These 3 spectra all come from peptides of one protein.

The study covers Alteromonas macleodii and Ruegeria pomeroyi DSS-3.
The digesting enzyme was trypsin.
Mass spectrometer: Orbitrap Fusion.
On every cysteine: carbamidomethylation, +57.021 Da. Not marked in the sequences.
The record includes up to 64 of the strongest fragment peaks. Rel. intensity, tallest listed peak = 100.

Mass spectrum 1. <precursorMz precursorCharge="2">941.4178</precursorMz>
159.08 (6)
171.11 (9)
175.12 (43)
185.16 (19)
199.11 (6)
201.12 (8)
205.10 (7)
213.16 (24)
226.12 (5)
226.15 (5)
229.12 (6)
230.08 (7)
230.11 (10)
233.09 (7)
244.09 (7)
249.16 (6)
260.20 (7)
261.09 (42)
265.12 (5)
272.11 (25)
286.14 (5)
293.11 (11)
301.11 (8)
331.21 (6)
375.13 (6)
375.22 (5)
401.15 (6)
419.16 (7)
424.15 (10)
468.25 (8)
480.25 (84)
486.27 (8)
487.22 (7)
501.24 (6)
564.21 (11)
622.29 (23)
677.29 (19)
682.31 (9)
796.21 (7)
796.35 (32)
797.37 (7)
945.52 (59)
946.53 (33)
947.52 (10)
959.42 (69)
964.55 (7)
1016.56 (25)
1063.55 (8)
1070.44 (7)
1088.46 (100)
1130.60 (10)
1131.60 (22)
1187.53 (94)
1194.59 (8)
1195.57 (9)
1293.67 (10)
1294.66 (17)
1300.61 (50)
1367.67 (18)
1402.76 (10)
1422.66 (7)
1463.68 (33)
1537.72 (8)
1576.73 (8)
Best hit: GTMEYLVEYNSDGTFR 0.99
Annotated peaks: 159.08 b2, 175.12 y1, 201.12 VE-28 internal, 205.10 TM-28 internal, 229.12 VE internal, 233.09 TM internal, 261.09 ME internal, 265.12 EY-28 internal, 272.11 b3-18, 293.11 EY internal, 401.15 b4-18, 419.16 b4, 424.15 MEY internal, 480.25 y4, 564.21 b5-18, 677.29 b6-18, 682.31 y6, 959.42 y8, 1088.46 y9, 1187.53 y10, 1300.61 y11, 1463.68 y12
Apparently also in the isolation window: VLMDQYNAPLISTGMAR/2 at m/z 940.47, with 213.16 b2, 622.29 y6, 945.52 y9, 1016.56 y10, 1130.60 y11, 1293.67 y12

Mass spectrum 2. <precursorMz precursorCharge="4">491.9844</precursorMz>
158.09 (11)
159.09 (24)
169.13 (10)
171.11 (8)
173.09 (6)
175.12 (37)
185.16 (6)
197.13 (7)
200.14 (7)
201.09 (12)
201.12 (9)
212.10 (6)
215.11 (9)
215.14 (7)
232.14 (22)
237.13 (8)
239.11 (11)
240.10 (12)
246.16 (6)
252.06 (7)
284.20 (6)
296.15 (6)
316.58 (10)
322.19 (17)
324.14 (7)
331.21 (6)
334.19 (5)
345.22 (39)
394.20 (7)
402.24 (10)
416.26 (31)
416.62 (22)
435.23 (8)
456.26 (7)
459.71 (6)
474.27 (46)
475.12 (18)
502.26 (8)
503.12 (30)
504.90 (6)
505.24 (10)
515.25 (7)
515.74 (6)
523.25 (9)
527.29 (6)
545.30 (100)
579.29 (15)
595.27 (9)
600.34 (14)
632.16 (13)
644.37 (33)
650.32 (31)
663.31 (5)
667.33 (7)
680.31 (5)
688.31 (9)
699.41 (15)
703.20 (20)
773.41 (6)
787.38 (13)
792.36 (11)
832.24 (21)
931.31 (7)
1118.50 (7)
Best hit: QQPVHWAAEMHAQEFR 0.99
Annotated peaks: 158.09 y1-17, 159.09 imm W, 175.12 y1, 239.11 b2-18, 240.10 b2-17, 322.19 y2, 334.19 PVH internal, 394.20 y6^2+, 435.23 b4-18, 459.71 y7^2+, 504.90 y12^3+, 505.24 y12^3+ 13C, 515.25 b9-18^2+, 515.74 b9-17^2+, 579.29 y4, 595.27 y10^2+, 650.32 y5, 688.31 y11^2+, 787.38 y6, 1118.50 y9

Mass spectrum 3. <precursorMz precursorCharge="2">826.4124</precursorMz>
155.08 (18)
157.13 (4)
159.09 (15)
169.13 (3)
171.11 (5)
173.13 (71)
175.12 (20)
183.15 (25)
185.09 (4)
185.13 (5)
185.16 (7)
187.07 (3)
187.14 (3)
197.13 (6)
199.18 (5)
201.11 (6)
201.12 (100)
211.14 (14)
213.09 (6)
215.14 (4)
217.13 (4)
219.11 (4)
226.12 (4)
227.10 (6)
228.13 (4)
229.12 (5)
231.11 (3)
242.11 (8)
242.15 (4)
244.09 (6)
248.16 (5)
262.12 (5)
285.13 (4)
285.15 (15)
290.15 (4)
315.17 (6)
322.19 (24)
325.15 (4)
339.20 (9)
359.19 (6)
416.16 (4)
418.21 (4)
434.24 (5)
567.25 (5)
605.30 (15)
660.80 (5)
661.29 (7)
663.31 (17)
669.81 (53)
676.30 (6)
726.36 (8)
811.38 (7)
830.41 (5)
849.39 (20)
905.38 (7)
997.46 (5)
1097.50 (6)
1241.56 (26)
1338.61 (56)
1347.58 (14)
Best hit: TVLPGSTFWNDWTK 0.99
Annotated peaks: 155.08 PG internal, 159.09 imm W, 173.13 a2, 183.15 LP-28 internal, 201.12 b2, 211.14 LP internal, 242.11 PGS internal, 248.16 y2, 416.16 WND internal, 434.24 y3, 660.80 y11-18^2+, 661.29 y11-17^2+, 663.31 y5, 669.81 y11^2+, 726.36 y12^2+, 849.39 y6, 1097.50 y8, 1241.56 y10, 1338.61 y11

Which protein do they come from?
Oligopeptide/dipeptide ABC transporter, periplasmic substrate-binding protein (SPO1659, Q5LSV7, Ruegeria pomeroyi).

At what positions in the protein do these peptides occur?
QQPVHWAAEMHAQEFR (61-76), GTMEYLVEYNSDGTFR (148-163), TVLPGSTFWNDWTK (488-501).

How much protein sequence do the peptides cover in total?
They cover 46 of 608 residues (8%).